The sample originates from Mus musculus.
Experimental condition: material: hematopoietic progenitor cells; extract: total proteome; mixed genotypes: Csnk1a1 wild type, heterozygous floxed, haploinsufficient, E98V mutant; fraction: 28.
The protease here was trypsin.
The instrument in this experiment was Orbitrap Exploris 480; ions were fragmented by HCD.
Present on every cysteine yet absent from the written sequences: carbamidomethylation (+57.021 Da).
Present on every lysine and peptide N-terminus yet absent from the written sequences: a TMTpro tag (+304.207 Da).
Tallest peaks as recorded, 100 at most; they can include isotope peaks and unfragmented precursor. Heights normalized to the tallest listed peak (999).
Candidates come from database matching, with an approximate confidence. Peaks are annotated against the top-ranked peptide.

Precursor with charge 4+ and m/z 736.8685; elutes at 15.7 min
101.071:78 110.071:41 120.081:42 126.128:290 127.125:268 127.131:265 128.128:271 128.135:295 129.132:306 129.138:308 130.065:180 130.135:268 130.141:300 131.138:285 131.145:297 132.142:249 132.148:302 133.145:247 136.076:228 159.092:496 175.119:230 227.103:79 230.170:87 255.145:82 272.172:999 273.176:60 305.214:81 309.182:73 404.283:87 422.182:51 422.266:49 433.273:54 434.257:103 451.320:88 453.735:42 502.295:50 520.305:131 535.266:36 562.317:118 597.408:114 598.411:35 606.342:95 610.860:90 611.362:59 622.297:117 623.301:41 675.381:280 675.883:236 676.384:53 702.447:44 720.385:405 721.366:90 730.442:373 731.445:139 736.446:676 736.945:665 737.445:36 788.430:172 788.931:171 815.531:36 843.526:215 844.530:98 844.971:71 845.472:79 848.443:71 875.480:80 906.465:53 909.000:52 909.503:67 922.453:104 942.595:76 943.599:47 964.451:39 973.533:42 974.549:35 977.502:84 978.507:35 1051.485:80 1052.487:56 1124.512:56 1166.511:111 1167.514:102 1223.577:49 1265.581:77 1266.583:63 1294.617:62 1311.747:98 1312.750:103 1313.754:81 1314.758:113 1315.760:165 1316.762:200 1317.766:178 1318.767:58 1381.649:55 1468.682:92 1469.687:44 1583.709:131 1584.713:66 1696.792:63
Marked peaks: 175.119 = y1 +R; 272.172 = y2 +P; 404.283 = b1 +V; 606.342 = b3 +SD; 720.385 = b4 +N; 906.465 = b5 +W; 977.502 = b6 +A; 255.145 = y2-17; 875.480 = y8-18; 159.092 = imm. W; 305.214 = cleaved tag; 126.128 = tag reporter; 127.125 = tag reporter; 127.131 = tag reporter; 128.128 = tag reporter; 128.135 = tag reporter; 129.132 = tag reporter; 129.138 = tag reporter; 130.135 = tag reporter; 130.141 = tag reporter; 131.138 = tag reporter; 131.145 = tag reporter; 132.142 = tag reporter; 132.148 = tag reporter; 133.145 = tag reporter; 273.176 = y2+i; 978.507 = b6+i
Rank 1: VSDNWAIDSSAVSDWNVGRPPDPR (prob. 90%)
Mass error: +0.4 ppm; Cleavages seen: 7 of 23; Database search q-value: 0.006; Neutral mass: 2943.445 Da